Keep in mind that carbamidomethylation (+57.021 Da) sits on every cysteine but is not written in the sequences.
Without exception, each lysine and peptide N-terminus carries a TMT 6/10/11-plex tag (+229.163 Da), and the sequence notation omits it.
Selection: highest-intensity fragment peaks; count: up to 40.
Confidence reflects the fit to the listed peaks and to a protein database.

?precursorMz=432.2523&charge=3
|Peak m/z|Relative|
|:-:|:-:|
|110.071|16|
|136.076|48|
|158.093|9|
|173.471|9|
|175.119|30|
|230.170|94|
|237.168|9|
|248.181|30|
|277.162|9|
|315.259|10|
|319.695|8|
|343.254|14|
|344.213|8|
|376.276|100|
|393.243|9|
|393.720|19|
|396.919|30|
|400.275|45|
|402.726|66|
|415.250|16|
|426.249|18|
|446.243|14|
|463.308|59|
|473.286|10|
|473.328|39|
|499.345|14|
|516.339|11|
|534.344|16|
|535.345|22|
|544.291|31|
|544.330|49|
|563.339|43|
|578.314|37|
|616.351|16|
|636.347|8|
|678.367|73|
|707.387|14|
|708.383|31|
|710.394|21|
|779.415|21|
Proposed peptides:
1) YVADSGPK	good
Modifications: only the fixed ones
Precursor error: +1.3 ppm
Matched intensity: 40%
Backbone bonds with an ion: 4 of 7
Neutral mass: 1293.735 Da
Order not shown by the fragments: Y1-A3, S5-G6
Peak labels:
376.276 y1
230.170 tag ion
678.367 b4
136.076 Y immonium
563.339 b3
473.328 y2
535.345 a3
426.249 p-H2O 3+
237.168 y2 2+

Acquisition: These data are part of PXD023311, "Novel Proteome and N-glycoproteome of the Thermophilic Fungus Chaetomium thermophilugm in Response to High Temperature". The origin of the sample is Thermochaetoides thermophila. The sample: strain: CGMCC 3.17990; material: mycelium; medium: CCM medium; time: 3 days growth; temperature: 30, 50 and 55 °C mixed in one TMT set; fraction: 15. The proteins were cleaved with trypsin. Instrument: Q Exactive Plus, HCD.